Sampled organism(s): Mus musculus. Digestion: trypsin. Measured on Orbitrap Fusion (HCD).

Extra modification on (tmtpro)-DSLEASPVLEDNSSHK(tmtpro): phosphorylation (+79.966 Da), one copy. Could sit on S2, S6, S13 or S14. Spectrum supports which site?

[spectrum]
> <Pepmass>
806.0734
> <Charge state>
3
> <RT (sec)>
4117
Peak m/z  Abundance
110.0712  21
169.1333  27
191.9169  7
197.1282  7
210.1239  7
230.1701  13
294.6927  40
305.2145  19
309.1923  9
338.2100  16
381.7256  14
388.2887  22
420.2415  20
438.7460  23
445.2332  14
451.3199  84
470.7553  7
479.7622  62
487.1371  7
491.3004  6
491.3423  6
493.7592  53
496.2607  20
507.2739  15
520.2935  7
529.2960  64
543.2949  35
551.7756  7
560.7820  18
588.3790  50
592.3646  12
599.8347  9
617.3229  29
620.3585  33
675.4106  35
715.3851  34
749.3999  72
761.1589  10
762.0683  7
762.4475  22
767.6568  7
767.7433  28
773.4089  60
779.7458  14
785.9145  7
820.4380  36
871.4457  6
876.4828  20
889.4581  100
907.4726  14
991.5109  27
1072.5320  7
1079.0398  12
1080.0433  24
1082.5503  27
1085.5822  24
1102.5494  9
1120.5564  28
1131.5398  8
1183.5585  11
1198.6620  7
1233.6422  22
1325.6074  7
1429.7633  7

The site is S6, that is, (tmtpro)-DSLEAS(ph)PVLEDNSSHK(tmtpro). Fits S6, not S2: b3 at 620.3585, b4 at 749.3999 and b5 at 820.4380. Localization to S6 is in line with y8²⁺ at 617.3229, y10²⁺ at 715.3851 and y7 at 1120.5564; localization to S13 is not. S6 accounts for y8²⁺ at 617.3229, y3 at 675.4106 and y10²⁺ at 715.3851, which S14 cannot do.

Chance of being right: 0.99
Matched peaks: 889.4581 is b6-H3PO4; 451.3199 is y1; 749.3999 is b4; 773.4089 is precursor-H3PO4³⁺; 588.3790 is y2; 294.6927 is y2²⁺; 820.4380 is b5; 675.4106 is y3; 715.3851 is y10²⁺; 620.3585 is b3; 617.3229 is y8²⁺; 1120.5564 is y7; 169.1333 is internal PV-CO; 991.5109 is y6; 1085.5822 is b8-H3PO4; 438.7460 is y5²⁺; 1233.6422 is y8; 762.4475 is y4; 110.0712 is H immonium; 876.4828 is y5; 420.2415 is b1; 496.2607 is y6²⁺; 305.2145 is intact tag; 560.7820 is y7²⁺; 338.2100 is y3²⁺; 507.2739 is b2; 381.7256 is y4²⁺; 592.3646 is a3; 1183.5585 is b8; 1102.5494 is y7-H2O; 1429.7633 is y10; 1198.6620 is b9-H3PO4; 197.1282 is internal PV; 551.7756 is y7-H2O²⁺